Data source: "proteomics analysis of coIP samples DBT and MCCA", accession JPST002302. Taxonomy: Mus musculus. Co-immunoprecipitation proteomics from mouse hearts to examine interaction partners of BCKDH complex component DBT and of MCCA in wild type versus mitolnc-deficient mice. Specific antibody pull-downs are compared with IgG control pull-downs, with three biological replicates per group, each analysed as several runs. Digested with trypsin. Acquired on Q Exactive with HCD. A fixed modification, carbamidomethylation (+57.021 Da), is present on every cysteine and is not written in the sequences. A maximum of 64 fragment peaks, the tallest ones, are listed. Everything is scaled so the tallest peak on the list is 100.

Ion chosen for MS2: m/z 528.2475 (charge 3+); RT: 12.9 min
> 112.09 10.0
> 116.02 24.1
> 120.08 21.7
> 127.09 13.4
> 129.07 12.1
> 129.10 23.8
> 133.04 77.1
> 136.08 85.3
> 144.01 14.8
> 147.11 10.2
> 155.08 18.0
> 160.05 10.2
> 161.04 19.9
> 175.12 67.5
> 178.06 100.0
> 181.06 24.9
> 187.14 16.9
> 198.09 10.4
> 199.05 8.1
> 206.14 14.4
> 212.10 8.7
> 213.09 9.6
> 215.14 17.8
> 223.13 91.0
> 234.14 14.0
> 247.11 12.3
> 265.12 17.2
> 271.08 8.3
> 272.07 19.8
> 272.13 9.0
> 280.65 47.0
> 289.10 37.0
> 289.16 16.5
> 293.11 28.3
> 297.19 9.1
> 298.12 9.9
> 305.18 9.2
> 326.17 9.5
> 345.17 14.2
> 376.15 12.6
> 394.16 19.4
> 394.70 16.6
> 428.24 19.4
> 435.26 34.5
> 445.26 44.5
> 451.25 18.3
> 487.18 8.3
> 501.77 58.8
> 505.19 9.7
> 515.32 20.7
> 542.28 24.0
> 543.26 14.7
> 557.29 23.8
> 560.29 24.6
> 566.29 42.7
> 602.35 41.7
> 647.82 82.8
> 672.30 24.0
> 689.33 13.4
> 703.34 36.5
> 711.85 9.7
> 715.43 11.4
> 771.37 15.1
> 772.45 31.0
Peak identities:
- y(1) +R, 175.12
- y(3) +NR, 445.26
- y(3)(2+), 223.13
- y(4) +N(+0.98), 560.29
- y(4)(2+), 280.65
- y(5) +E, 689.33
- y(5)(2+), 345.17
- y(6)(2+) +V, 394.70
- y(7)(2+) +L, 451.25
- y(8)(2+) +T, 501.77
- y(9)(2+) +E, 566.29
- y(10)(2+) +Y, 647.82
- y(11)(2+) +Q, 711.85
- b(2) +CQ, 289.10
- y(3)-NH3, 428.24
- y(4)-H2O, 542.28
- y(4)-NH3, 543.26
- y(4)-NH3(2+), 272.13
- y(5)-NH3, 672.30
- y(6)-NH3, 771.37
- y(9)-H2O(2+), 557.29
- y(11)-NH3(2+), 703.34
- b(2)-H2O, 271.08
- b(2)-NH3, 272.07
- a(1), 133.04
- int TL-CO, 187.14
- int TL, 215.14
- int YE-CO, 265.12
- int YE, 293.11
- int YET-H2O, 376.15
- int YET, 394.16
- immonium R-NH3, 112.09
- immonium Y, 136.08
Putative peptide: CQYETLVEN(+0.98)NRR 99%
PTMs: deamidation on N9
Elemental formula: C64H103N21O24S
Calculated mass: 1581.7206 Da
Share of listed intensity explained: 64%
Measured neutral mass: 1581.721 Da